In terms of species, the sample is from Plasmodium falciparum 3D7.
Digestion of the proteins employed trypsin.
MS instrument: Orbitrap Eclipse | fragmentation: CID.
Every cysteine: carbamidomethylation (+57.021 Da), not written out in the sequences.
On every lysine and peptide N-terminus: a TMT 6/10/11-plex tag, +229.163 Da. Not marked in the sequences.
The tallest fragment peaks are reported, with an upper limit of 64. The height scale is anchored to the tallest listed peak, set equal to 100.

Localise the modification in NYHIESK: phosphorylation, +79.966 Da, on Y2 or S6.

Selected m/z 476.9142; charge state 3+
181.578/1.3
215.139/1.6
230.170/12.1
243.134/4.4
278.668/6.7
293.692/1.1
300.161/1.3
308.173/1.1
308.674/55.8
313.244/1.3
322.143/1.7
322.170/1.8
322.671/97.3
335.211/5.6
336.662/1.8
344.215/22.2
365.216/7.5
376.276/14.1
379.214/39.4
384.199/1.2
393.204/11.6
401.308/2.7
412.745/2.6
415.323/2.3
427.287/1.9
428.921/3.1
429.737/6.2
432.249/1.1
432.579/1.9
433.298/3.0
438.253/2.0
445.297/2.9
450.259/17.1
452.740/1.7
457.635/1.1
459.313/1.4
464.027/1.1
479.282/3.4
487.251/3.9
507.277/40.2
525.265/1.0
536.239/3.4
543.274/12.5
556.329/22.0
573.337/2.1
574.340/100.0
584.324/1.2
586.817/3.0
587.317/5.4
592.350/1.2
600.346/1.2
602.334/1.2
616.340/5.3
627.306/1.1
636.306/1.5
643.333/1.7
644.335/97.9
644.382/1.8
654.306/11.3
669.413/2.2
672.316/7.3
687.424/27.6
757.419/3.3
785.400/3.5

The modification is assigned to S6: NYHIES(ph)K. A fit to b3²⁺ at 322.671, b2 at 507.277 and b3 at 644.335 is obtained with S6 and not with Y2.

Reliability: 99%
Assigned peaks: 376.28: y1, 543.27: y2, 672.32: y3, 336.66: y3²⁺, 785.40: y4, 393.20: y4²⁺, 344.22: b1, 507.28: b2, 644.34: b3, 322.67: b3²⁺, 757.42: b4, 379.21: b4²⁺, 445.30: y2-H3PO4, 525.27: y2-H2O, 574.34: y3-H3PO4, 654.31: y3-H2O, 687.42: y4-H3PO4, 384.20: y4-H2O²⁺, 412.75: y5-H3PO4²⁺, 627.31: b3-NH3, 479.28: a2, 616.34: a3, 215.14: internal IE-CO, 243.13: internal IE, 230.17: cleaved tag